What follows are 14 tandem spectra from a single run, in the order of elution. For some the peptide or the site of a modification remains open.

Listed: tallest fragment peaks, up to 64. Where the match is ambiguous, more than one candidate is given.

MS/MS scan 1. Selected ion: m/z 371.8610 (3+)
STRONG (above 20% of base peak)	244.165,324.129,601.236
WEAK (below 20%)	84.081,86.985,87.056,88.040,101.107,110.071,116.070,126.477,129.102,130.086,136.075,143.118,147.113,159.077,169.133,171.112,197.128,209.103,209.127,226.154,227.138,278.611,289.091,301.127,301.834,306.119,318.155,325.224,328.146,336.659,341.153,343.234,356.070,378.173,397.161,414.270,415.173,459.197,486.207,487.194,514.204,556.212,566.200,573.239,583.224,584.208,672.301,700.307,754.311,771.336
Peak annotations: [(147.113, "y1"), (244.165, "y2"), (343.234, "y3"), (414.270, "y4"), (324.129, "b3"), (487.194, "b4"), (601.236, "b5"), (700.307, "b6"), (771.336, "b7"), (129.102, "y1-H2O"), (130.086, "y1-NH3"), (226.154, "y2-H2O"), (227.138, "y2-NH3"), (325.224, "y3-H2O"), (306.119, "b3-H2O"), (583.224, "b5-H2O"), (584.208, "b5-NH3"), (754.311, "b7-NH3"), (88.040, "a1"), (159.077, "a2"), (459.197, "a4"), (573.239, "a5"), (143.118, "internal-VA-CO"), (169.133, "internal-VP-CO"), (171.112, "internal-VA"), (197.128, "internal-VP"), (209.103, "internal-AH"), (301.127, "internal-HY"), (415.173, "internal-HYN"), (486.207, "internal-AHYN"), (84.081, "Imm-K-NH3"), (87.056, "Imm-N"), (101.107, "Imm-K"), (110.071, "Imm-H"), (136.075, "Imm-Y")]
Sequence: DAHYNVAVPK (0.99)
Backbone bonds with an ion: 7 of 9
Residues whose order the peaks leave open: D1-H3

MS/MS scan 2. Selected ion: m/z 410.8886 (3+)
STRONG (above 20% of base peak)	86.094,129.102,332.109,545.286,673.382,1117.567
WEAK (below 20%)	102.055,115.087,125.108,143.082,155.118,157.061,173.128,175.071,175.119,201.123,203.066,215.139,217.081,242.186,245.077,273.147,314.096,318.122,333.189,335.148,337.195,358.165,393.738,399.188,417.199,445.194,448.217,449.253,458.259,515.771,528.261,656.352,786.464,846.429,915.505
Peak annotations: [(175.119, "y1"), (335.148, "y2"), (545.286, "y4"), (273.147, "y4++"), (673.382, "y5"), (337.195, "y5++"), (786.464, "y6"), (393.738, "y6++"), (915.505, "y7"), (458.259, "y7++"), (515.771, "y8++"), (1117.567, "y9"), (201.123, "b2"), (445.194, "b4"), (318.122, "y2-NH3"), (528.261, "y4-NH3"), (656.352, "y5-NH3"), (449.253, "y7-H2O++"), (173.128, "a2"), (417.199, "a4"), (175.071, "internal-SD-CO"), (203.066, "internal-SD"), (217.081, "internal-DE-CO"), (242.186, "internal-IK"), (245.077, "internal-DE"), (314.096, "internal-SDE-H2O"), (332.109, "internal-SDE"), (102.055, "Imm-E")]
Sequence: LSDEIKPIC(+57.02)R (0.99)
Backbone bonds with an ion: 8 of 9
Residues whose order the peaks leave open: P7-I8

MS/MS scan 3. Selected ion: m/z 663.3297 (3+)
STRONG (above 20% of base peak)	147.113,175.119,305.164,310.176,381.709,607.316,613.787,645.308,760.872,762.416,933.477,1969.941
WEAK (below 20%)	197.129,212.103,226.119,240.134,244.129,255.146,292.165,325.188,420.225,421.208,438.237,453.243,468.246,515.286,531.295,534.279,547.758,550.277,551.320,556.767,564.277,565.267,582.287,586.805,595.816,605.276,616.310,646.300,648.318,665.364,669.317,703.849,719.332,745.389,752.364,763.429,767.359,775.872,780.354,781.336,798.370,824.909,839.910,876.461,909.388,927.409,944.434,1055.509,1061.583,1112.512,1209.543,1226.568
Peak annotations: [(147.113, "y1"), (310.176, "y2"), (438.237, "y3"), (551.320, "y4"), (665.364, "y5"), (762.416, "y6"), (381.709, "y6++"), (876.461, "y7"), (933.477, "y8"), (1061.583, "y9"), (531.295, "y9++"), (595.816, "y10++"), (703.849, "y12++"), (760.872, "y13++"), (824.909, "y14++"), (468.246, "b4"), (582.287, "b5"), (669.317, "b6"), (798.370, "b7"), (927.409, "b8"), (1055.509, "b9"), (1112.512, "b10"), (556.767, "b10++"), (1226.568, "b11"), (613.787, "b11++"), (719.332, "b13++"), (775.872, "b14++"), (839.910, "b15++"), (292.165, "y2-H2O"), (420.225, "y3-H2O"), (421.208, "y3-NH3"), (745.389, "y6-NH3"), (586.805, "y10-H2O++"), (752.364, "y13-NH3++"), (564.277, "b5-H2O"), (565.267, "b5-NH3"), (780.354, "b7-H2O"), (781.336, "b7-NH3"), (909.388, "b8-H2O"), (547.758, "b10-H2O++"), (1209.543, "b11-NH3"), (605.276, "b11-NH3++"), (767.359, "b14-NH3++"), (197.129, "a2"), (212.103, "internal-NP"), (244.129, "internal-DK"), (325.188, "internal-PNL"), (453.243, "internal-PNLQ"), (616.310, "internal-PNLQY")]
Sequence: (-18.01)-ELDKNSEEKGNPNLQYK (0.70)

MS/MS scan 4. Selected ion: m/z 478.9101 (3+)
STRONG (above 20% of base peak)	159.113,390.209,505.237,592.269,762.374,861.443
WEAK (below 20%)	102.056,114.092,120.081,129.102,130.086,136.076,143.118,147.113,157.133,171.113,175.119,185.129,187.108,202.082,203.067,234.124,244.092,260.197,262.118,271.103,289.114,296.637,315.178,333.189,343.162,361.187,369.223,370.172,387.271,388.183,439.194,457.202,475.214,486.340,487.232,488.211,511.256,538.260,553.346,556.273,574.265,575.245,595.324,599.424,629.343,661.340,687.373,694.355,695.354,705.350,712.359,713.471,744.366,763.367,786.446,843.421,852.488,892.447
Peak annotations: [(175.119, "y1"), (333.189, "y3"), (390.209, "y4"), (505.237, "y5"), (592.269, "y6"), (296.637, "y6++"), (705.350, "y7"), (762.374, "y8"), (861.443, "y9"), (187.108, "b2"), (388.183, "b4"), (475.214, "b5"), (315.178, "y3-H2O"), (488.211, "y5-NH3"), (575.245, "y6-NH3"), (744.366, "y8-H2O"), (370.172, "b4-H2O"), (457.202, "b5-H2O"), (556.273, "b6-H2O"), (712.359, "b8-H2O"), (159.113, "a2"), (143.118, "internal-GL-CO"), (171.113, "internal-GL"), (202.082, "internal-SN"), (203.067, "internal-SN(+0.98)"), (271.103, "internal-SNS-H2O"), (289.114, "internal-SNS")]
Sequence: SVSNSVVGLSN(+0.98)GSAR (0.99)
Backbone bonds with an ion: 11 of 14
Residues whose order the peaks leave open: S1-V2, S3-N4, S13-A14

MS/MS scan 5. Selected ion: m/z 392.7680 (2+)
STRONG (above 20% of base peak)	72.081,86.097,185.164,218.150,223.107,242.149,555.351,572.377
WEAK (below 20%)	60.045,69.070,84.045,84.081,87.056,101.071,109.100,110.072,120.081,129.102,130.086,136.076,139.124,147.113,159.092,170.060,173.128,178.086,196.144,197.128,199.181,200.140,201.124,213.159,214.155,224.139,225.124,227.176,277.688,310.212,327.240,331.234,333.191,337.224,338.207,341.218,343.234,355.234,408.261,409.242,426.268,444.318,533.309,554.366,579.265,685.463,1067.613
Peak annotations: [(147.113, "y1"), (218.150, "y2"), (331.234, "y3"), (444.318, "y4"), (572.377, "y5"), (685.463, "y6"), (343.234, "y6++"), (213.159, "b2"), (341.218, "b3"), (129.102, "y1-H2O"), (130.086, "y1-NH3"), (200.140, "y2-H2O"), (201.124, "y2-NH3"), (555.351, "y5-NH3"), (185.164, "a2"), (199.181, "internal-LI-CO"), (214.155, "internal-IQ-CO"), (227.176, "internal-LI"), (242.149, "internal-IQ"), (355.234, "internal-IQL"), (426.268, "internal-QLIA"), (72.081, "Imm-V"), (84.045, "Imm-Q-NH3"), (84.081, "Imm-K-NH3"), (86.097, "Imm-L/I"), (101.071, "Imm-Q")]
Sequence: VIQLIAK (0.99)
Backbone bonds with an ion: 6 of 6
Residues whose order the peaks leave open: none

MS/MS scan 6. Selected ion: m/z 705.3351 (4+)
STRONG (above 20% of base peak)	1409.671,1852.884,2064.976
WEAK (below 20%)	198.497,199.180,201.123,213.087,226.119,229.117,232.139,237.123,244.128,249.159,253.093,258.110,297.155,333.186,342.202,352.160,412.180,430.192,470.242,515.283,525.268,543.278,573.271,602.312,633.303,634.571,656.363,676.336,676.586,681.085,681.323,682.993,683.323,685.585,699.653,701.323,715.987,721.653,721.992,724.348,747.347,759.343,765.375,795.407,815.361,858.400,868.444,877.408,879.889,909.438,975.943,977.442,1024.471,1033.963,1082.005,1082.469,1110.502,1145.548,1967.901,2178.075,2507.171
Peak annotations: [(232.139, "y2"), (333.186, "y3"), (470.242, "y4"), (633.303, "y5"), (747.347, "y6"), (977.442, "y8"), (975.943, "y16++"), (1082.005, "y18++"), (721.653, "y18+++"), (759.343, "y19+++"), (430.192, "b4"), (543.278, "b5"), (656.363, "b6"), (868.444, "b8"), (858.400, "y7-H2O"), (877.408, "y15-H3PO4++"), (1852.884, "y16-H3PO4"), (1967.901, "y17-H3PO4"), (1024.471, "y17-H2O++"), (2064.976, "y18-H3PO4"), (2178.075, "y19-H3PO4"), (297.155, "b3-H2O"), (412.180, "b4-H2O"), (525.268, "b5-H2O"), (515.283, "a5"), (201.123, "internal-DI-CO"), (213.087, "internal-PD"), (229.117, "internal-DI"), (244.128, "internal-DK"), (342.202, "internal-DII")]
Sequence: ADKDIIPDVAIRHS(+79.97)TETENYHTGR (0.65); alternatively ADKDIIPDVAIRHST(+79.97)ETENYHTGR (0.25)
These differ only in where the modification sits.

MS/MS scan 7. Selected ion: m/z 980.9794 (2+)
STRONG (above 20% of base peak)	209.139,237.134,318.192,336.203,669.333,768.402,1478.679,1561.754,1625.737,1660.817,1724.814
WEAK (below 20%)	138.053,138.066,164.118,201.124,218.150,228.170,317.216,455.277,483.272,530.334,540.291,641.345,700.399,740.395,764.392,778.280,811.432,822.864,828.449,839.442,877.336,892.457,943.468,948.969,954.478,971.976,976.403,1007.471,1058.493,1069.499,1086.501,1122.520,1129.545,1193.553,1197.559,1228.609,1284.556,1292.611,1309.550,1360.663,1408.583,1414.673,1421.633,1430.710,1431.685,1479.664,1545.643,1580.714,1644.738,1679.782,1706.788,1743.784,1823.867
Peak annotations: [(218.150, "y2"), (317.216, "y3"), (530.334, "y5"), (764.392, "y7"), (892.457, "y8"), (1007.471, "y9"), (1122.520, "y10"), (1193.553, "y11"), (1292.611, "y12"), (1421.633, "y13"), (1478.679, "y14"), (1625.737, "y15"), (1724.814, "y16"), (1823.867, "y17"), (237.134, "b2"), (336.203, "b3"), (483.272, "b4"), (540.291, "b5"), (669.333, "b6"), (768.402, "b7"), (839.442, "b8"), (954.478, "b9"), (1069.499, "b10"), (1197.559, "b11"), (1545.643, "b14"), (1644.738, "b15"), (822.864, "b15++"), (1743.784, "b16"), (201.124, "y2-NH3"), (700.399, "y7-CH4SO"), (1129.545, "y11-CH4SO"), (1228.609, "y12-CH4SO"), (1414.673, "y14-CH4SO"), (1561.754, "y15-CH4SO"), (1660.817, "y16-CH4SO"), (1706.788, "y16-H2O"), (318.192, "b3-H2O"), (209.139, "a2"), (455.277, "a4"), (948.969, "parent-CH4SO++"), (971.976, "parent-H2O++"), (228.170, "internal-VK")]
Sequence: HVVFGEVADDQSM(+15.99)NVVKA (0.99)
Backbone bonds with an ion: 15 of 17
Residues whose order the peaks leave open: S12-M13, K17-A18

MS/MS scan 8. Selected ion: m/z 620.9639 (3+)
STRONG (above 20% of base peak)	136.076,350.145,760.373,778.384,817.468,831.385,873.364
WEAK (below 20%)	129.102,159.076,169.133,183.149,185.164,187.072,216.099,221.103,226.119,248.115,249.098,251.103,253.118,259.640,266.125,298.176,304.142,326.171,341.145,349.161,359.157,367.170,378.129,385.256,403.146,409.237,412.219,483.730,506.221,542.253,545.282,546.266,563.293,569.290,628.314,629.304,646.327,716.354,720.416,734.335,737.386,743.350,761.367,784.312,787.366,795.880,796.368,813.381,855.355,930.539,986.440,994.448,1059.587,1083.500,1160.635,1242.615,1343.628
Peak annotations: [(253.118, "y2"), (873.364, "y7"), (986.440, "y8"), (1083.500, "y9"), (542.253, "y9++"), (266.125, "b2"), (367.170, "b3"), (563.293, "b5"), (778.384, "b7"), (855.355, "y7-H2O"), (248.115, "b2-H2O"), (249.098, "b2-NH3"), (349.161, "b3-H2O"), (350.145, "b3-NH3"), (545.282, "b5-H2O"), (546.266, "b5-NH3"), (646.327, "b6-H2O"), (760.373, "b7-H2O"), (795.880, "b14-H2O++"), (796.368, "b14-NH3++"), (216.099, "internal-TN"), (298.176, "internal-TPV"), (326.171, "internal-PLD"), (359.157, "internal-DKD"), (378.129, "internal-DFD"), (412.219, "internal-PVTN"), (506.221, "internal-DKDF"), (569.290, "internal-PLDKD"), (136.076, "Imm-Y")]
Sequence: QHTPVTNPLDKDFDYA (0.90)
Backbone bonds with an ion: 7 of 15
Residues whose order the peaks leave open: Q1-H2, P4-V5, T6-N7, D10-D14, Y15-A16

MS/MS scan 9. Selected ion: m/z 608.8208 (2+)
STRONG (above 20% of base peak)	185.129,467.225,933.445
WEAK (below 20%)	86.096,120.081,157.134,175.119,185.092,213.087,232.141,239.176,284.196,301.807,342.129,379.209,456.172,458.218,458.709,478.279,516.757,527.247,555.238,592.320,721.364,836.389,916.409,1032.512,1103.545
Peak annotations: [(175.119, "y1"), (232.141, "y2"), (379.209, "y3"), (478.279, "y4"), (592.320, "y5"), (721.364, "y6"), (836.389, "y7"), (933.445, "y8"), (467.225, "y8++"), (1032.512, "y9"), (516.757, "y9++"), (1103.545, "y10"), (185.129, "b2"), (284.196, "b3"), (916.409, "y8-NH3"), (458.218, "y8-H2O++"), (458.709, "y8-NH3++"), (157.134, "a2"), (185.092, "internal-PD-CO"), (213.087, "internal-PD"), (342.129, "internal-PDE"), (456.172, "internal-PDEN"), (555.238, "internal-PDENV"), (86.096, "Imm-L/I"), (120.081, "Imm-F")]
Sequence: LAVPDENVFGR (0.99)
Backbone bonds with an ion: 10 of 10
Residues whose order the peaks leave open: none

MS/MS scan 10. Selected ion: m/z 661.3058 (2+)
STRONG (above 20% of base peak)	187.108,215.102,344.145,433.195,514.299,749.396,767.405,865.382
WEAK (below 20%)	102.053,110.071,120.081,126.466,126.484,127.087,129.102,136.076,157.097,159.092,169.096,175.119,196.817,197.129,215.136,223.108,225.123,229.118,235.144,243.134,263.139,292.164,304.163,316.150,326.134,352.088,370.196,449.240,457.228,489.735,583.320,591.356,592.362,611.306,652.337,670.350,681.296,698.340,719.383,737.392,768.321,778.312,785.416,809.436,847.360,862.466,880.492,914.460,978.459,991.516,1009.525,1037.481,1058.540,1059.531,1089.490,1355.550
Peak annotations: [(175.119, "y1"), (304.163, "y2"), (514.299, "y4"), (681.296, "y5"), (768.321, "y6"), (865.382, "y7"), (433.195, "y7++"), (978.459, "y8"), (489.735, "y8++"), (215.102, "b2"), (344.145, "b3"), (457.228, "b4"), (583.320, "y5-H3PO4"), (292.164, "y5-H3PO4++"), (670.350, "y6-H3PO4"), (767.405, "y7-H3PO4"), (880.492, "y8-H3PO4"), (1009.525, "y9-H3PO4"), (1089.490, "y9-H2O"), (326.134, "b3-H2O"), (187.108, "a2"), (316.150, "a3"), (225.123, "internal-EL-H2O"), (229.118, "internal-VE"), (243.134, "internal-EL"), (352.088, "internal-PSS(+79.97)")]
Sequence: DVELPSS(+79.97)PIER (0.99)
Backbone bonds with an ion: 8 of 10
Residues whose order the peaks leave open: D1-V2, P8-I9

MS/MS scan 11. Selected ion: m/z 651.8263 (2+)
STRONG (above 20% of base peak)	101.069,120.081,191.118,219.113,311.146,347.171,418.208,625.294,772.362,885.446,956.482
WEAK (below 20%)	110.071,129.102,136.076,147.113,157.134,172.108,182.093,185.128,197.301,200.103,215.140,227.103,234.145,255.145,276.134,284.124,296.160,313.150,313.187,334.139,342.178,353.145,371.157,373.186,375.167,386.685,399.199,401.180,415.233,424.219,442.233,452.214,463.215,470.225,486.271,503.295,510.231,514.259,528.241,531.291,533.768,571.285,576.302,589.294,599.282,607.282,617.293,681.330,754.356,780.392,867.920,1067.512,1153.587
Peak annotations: [(255.145, "y2"), (342.178, "y3"), (399.199, "y4"), (528.241, "y5"), (625.294, "y6"), (313.150, "y6++"), (772.362, "y7"), (386.685, "y7++"), (885.446, "y8"), (956.482, "y9"), (219.113, "b2"), (347.171, "b3"), (418.208, "b4"), (531.291, "b5"), (510.231, "y5-H2O"), (607.282, "y6-H2O"), (754.356, "y7-H2O"), (1067.512, "y10-NH3"), (533.768, "y10-H2O++"), (401.180, "b4-NH3"), (191.118, "a2"), (503.295, "a5"), (157.134, "internal-AI-CO"), (172.108, "internal-QA-CO"), (185.128, "internal-AI"), (200.103, "internal-QA"), (227.103, "internal-PE"), (276.134, "internal-FQ"), (284.124, "internal-PEG"), (313.187, "internal-QAI"), (371.157, "internal-PEGS"), (470.225, "internal-PEGSV"), (101.069, "Imm-Q"), (110.071, "Imm-H"), (120.081, "Imm-F")]
Sequence: AFQAIFPEGSVH (0.99)
Backbone bonds with an ion: 9 of 11
Residues whose order the peaks leave open: A1-F2, V11-H12

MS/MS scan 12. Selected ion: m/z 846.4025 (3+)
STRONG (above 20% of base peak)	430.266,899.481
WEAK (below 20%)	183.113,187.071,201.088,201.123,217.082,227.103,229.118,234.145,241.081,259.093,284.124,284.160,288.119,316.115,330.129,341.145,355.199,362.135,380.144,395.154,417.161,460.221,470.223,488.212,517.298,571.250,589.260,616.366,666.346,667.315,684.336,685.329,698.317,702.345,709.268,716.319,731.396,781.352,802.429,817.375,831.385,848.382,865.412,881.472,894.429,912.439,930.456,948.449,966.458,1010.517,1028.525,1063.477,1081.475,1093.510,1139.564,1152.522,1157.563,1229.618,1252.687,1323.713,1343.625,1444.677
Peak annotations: [(234.145, "y2"), (430.266, "y4"), (517.298, "y5"), (616.366, "y6"), (731.396, "y7"), (802.429, "y8"), (899.481, "y9"), (1028.525, "y10"), (1157.563, "y11"), (1343.625, "y13"), (1444.677, "y14"), (229.118, "b2"), (716.319, "b6"), (817.375, "b7"), (930.456, "b8"), (1093.510, "b9"), (881.472, "y9-H2O"), (1010.517, "y10-H2O"), (1139.564, "y11-H2O"), (698.317, "b6-H2O"), (912.439, "b8-H2O"), (201.123, "a2"), (187.071, "internal-DA"), (201.088, "internal-AE"), (217.082, "internal-TD"), (227.103, "internal-PE"), (241.081, "internal-EE-H2O"), (259.093, "internal-EE"), (284.124, "internal-PAD"), (284.160, "internal-VSP"), (288.119, "internal-TDA"), (316.115, "internal-DAE"), (330.129, "internal-AEE"), (341.145, "internal-PEN"), (362.135, "internal-YTD-H2O"), (380.144, "internal-YTD"), (417.161, "internal-TDAE"), (470.223, "internal-PADVS"), (488.212, "internal-PENF"), (589.260, "internal-PENFT"), (702.345, "internal-PENFTL")]
Sequence: EVPENFTLYTDAEEPADVSPVSK (0.99)
Backbone bonds with an ion: 15 of 22
Residues whose order the peaks leave open: E1-V2, P3-F6, D11-A12, P20-V21, S22-K23

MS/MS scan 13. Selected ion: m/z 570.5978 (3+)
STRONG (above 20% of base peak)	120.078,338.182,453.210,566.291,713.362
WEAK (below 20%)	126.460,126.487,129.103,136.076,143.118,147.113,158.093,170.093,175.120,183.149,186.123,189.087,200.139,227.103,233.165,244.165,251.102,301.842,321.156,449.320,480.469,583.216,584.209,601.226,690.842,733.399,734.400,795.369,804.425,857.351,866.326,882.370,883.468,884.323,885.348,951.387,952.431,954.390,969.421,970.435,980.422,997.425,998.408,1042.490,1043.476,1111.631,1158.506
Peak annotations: [(175.120, "y1"), (338.182, "y2"), (453.210, "y3"), (566.291, "y4"), (713.362, "y5"), (883.468, "y7"), (601.226, "b6"), (997.425, "b10"), (158.093, "y1-NH3"), (321.156, "y2-NH3"), (583.216, "b6-H2O"), (866.326, "b9-H2O"), (227.103, "internal-PE"), (120.078, "Imm-F"), (136.076, "Imm-Y")]
Sequence: GGTDTFPEGLFIDYR and a sodium ion in place of a proton (+21.982 Da), position not fixed by the fragments (0.90)

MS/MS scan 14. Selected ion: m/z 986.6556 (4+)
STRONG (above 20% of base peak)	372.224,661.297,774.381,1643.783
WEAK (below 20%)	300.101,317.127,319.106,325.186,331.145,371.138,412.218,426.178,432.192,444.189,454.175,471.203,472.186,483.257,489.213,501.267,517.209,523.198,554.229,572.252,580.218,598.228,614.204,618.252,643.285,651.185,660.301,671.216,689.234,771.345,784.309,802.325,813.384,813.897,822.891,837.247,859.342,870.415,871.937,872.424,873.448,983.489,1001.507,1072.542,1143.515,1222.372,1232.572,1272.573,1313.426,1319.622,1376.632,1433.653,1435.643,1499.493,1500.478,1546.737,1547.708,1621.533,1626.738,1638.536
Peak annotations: [(372.224, "y4"), (501.267, "y5"), (661.297, "y6"), (774.381, "y7"), (873.448, "y8"), (1001.507, "y9"), (1072.542, "y10"), (1232.572, "y11"), (660.301, "y12++"), (1376.632, "y13"), (1433.653, "y14"), (1546.737, "y15"), (1643.783, "y16"), (871.937, "y17++"), (300.101, "b3"), (371.138, "b4"), (472.186, "b5"), (689.234, "b7"), (802.325, "b8"), (859.342, "b9"), (483.257, "y5-H2O"), (643.285, "y6-H2O"), (983.489, "y9-H2O"), (813.384, "y16-H2O++"), (454.175, "b5-H2O"), (614.204, "b6-H2O"), (784.309, "b8-H2O"), (1621.533, "b15-NH3"), (444.189, "a5"), (317.127, "internal-C(+57.02)GV"), (319.106, "internal-TC(+57.02)G"), (325.186, "internal-PLGG"), (331.145, "internal-C(+57.02)GL"), (412.218, "internal-PLGGS"), (432.192, "internal-VATC(+57.02)"), (572.252, "internal-PLGGSC(+57.02)")]
Sequence: C(+39.99)GVATC(+57.02)GLGESC(+57.02)C(+57.02)NESC(+57.02)GVC(+57.02)VPLGGSC(+57.02)AQVIC(+57.02)EPAGK (0.70)

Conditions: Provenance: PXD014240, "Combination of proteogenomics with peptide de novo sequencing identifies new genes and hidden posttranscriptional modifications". The sample derives from Sordaria macrospora. The sample: strain: R19027 (wild type); genotype: wild type; genome: PRJNA391581; material: mycelium; time: 7 days; medium: BMM liquid medium; method: trypsin digestion, pH 8. The enzyme used for digestion was trypsin.